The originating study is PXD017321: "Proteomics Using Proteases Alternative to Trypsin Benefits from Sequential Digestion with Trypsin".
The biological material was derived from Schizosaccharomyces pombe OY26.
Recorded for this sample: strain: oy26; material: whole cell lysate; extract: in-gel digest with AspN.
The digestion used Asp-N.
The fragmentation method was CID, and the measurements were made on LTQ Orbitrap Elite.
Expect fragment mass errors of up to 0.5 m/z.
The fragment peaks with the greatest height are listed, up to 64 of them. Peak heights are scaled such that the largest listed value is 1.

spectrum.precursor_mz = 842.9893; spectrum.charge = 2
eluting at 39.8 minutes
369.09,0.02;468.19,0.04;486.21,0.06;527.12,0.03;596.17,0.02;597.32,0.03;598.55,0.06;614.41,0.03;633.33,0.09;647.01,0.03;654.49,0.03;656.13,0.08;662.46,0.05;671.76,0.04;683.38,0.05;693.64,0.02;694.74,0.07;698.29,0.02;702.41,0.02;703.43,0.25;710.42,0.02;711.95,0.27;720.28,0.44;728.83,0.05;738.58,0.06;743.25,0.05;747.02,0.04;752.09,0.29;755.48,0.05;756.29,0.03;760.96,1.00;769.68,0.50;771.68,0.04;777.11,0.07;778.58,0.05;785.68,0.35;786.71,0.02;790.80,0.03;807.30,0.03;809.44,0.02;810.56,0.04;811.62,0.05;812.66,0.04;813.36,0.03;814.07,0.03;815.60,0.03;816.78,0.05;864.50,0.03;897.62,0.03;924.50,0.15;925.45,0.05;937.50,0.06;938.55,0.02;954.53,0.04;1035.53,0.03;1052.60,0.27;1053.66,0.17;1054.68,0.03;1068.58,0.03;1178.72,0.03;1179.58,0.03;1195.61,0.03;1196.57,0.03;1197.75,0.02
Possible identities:
* DKVALRQLKGSNKVE	0.99
Modified residues: none; Chemical formula: C72H129N23O23; Calculated mass: 1683.9632 Da; Share of listed intensity explained: 39%; Bonds covered: 8 of 14; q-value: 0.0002; Protein: DNA-directed RNA polymerase I subunit rpa1 (rpa1, P15398); Residues: 1410-1424; Species: Schizosaccharomyces pombe; Measured neutral mass: 1683.964 Da; Stretches of unproven order: K2-R6, G10-S11, N12-K13
Fragment ions:
mz,ion
633.33,y6
683.38,b6
720.28,b13²⁺
769.68,b14²⁺
785.68,y14²⁺
811.62,b7
924.50,b8
925.45,b8 iso1
1035.53,b9-NH3
1052.60,b9
1053.66,b9 iso1
1178.72,b11-H2O
1196.57,b11
1197.75,b11 iso1